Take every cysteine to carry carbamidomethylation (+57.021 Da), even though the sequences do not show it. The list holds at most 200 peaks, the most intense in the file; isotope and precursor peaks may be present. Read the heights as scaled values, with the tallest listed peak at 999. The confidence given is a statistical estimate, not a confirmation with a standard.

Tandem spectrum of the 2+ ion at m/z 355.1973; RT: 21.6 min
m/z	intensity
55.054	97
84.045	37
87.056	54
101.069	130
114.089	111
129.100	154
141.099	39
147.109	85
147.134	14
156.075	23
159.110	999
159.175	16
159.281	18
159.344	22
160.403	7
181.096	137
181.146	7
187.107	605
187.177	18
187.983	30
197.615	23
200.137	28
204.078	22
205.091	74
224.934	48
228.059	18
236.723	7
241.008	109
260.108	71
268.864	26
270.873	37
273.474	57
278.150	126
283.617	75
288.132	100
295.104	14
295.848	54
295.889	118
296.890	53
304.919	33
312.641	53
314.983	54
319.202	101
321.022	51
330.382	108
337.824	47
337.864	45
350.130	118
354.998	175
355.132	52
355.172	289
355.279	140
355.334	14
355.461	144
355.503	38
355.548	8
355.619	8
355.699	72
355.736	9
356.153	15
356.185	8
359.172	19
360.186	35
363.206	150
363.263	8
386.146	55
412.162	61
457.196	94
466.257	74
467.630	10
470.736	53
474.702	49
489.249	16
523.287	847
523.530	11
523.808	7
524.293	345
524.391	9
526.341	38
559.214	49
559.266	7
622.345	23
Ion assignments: 319.202 y(3) +TAK, 466.257 y(4) +F, 523.287 y(5) +G, 622.345 y(6) +V, 187.107 b(2) +SV, 200.137 y(2)-H2O, 159.110 a(2), 524.293 y(5) iso1
Potential peptides:
* SVGFTAK, 0.95
Calculated mass: 708.3806 Da; Error: -0.8 ppm; Bonds covered: 4 of 6; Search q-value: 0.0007; Species: Haloferax mediterranei; Precursor neutral mass: 708.380 Da; Stretches of unproven order: T5-K7

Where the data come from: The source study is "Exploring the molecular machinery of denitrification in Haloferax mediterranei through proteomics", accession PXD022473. The sample was sourced from Haloferax mediterranei ATCC 33500. Cleaved with trypsin. The fragmentation method was CID.